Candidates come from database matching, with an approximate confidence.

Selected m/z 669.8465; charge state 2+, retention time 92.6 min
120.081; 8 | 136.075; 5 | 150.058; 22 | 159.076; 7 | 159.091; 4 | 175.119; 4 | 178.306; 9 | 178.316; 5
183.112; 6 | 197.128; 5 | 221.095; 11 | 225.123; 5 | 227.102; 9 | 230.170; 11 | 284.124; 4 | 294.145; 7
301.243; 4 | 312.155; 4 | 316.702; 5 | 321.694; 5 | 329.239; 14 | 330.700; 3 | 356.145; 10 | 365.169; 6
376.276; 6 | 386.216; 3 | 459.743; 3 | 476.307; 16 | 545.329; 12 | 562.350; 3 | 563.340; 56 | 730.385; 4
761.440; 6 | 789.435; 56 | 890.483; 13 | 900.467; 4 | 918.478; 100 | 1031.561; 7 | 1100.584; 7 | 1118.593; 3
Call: (+229.16)-VFSPEEISAM - 99%
Chemical formula: C57[13C]4H96N11[15N]O19S; Precursor error: +3.3 ppm; Bond coverage: 8 of 9; Neutral mass: 1337.678 Da; Cleavage: one end was not made by the enzyme; Order not shown by the fragments: P4-E5
Annotated peaks:
120.081; 8 imm. F | 136.075; 5 unassigned | 150.058; 22 y1 | 159.076; 7 SA internal | 159.091; 4 unassigned | 175.119; 4 unassigned | 178.306; 9 unassigned | 178.316; 5 unassigned
183.112; 6 unassigned | 197.128; 5 unassigned | 221.095; 11 y2 | 225.123; 5 unassigned | 227.102; 9 PE internal | 230.170; 11 intact tag | 284.124; 4 unassigned | 294.145; 7 unassigned
301.243; 4 a1 | 312.155; 4 unassigned | 316.702; 5 unassigned | 321.694; 5 unassigned | 329.239; 14 b1 | 330.700; 3 unassigned | 356.145; 10 PEE internal | 365.169; 6 unassigned
376.276; 6 unassigned | 386.216; 3 unassigned | 459.743; 3 unassigned | 476.307; 16 b2 | 545.329; 12 b3-H2O | 562.350; 3 unassigned | 563.340; 56 b3 | 730.385; 4 unassigned
761.440; 6 a5 | 789.435; 56 b5 | 890.483; 13 a6 | 900.467; 4 b6-H2O | 918.478; 100 b6 | 1031.561; 7 b7 | 1100.584; 7 b8-H2O | 1118.593; 3 b8

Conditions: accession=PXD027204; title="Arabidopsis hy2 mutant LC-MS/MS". The sample under study is from Arabidopsis thaliana. Conditions of this sample: strain: Col-4; material: seedlings; genotype: wild type; medium: half-strength Murashige and Skoog, 1% sucrose, agar; fraction: 5. For digestion, trypsin was used. Note that the data were acquired on Orbitrap Fusion Lumos with HCD fragmentation.